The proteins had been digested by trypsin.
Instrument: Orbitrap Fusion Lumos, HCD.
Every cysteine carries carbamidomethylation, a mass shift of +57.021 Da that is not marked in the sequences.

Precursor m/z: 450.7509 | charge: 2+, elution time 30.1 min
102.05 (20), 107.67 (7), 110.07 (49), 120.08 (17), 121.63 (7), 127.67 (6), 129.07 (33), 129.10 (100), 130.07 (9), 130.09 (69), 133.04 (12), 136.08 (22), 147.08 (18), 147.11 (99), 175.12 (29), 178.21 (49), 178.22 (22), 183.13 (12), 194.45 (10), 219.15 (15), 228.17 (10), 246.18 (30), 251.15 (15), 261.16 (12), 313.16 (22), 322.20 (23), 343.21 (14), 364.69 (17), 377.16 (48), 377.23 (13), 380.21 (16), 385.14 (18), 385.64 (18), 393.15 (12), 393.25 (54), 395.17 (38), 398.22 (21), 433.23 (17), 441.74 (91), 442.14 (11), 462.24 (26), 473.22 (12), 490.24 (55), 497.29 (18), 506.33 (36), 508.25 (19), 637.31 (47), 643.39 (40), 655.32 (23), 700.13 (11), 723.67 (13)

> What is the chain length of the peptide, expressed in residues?
The peptide has 7 residues.

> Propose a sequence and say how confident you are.
EQHLFVK - very strong, 99%

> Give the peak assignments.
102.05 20 a1
107.67 7 none
110.07 49 immonium H
120.08 17 immonium F
121.63 7 none
127.67 6 none
129.07 33 none
129.10 100 y1-H2O
130.07 9 none
130.09 69 y1-NH3
133.04 12 none
136.08 22 none
147.08 18 none
147.11 99 y1
175.12 29 none
178.21 49 none
178.22 22 none
183.13 12 none
194.45 10 none
219.15 15 none
228.17 10 none
246.18 30 y2
251.15 15 int(HL)
261.16 12 none
313.16 22 none
322.20 23 y5++
343.21 14 none
364.69 17 none
377.16 48 b3-H2O
377.23 13 none
380.21 16 none
385.14 18 none
385.64 18 none
393.15 12 none
393.25 54 y3
395.17 38 b3
398.22 21 int(HLF)
433.23 17 none
441.74 91 parent-H2O++
442.14 11 none
462.24 26 none
473.22 12 none
490.24 55 b4-H2O
497.29 18 none
506.33 36 y4
508.25 19 b4
637.31 47 b5-H2O
643.39 40 y5
655.32 23 b5
700.13 11 none
723.67 13 none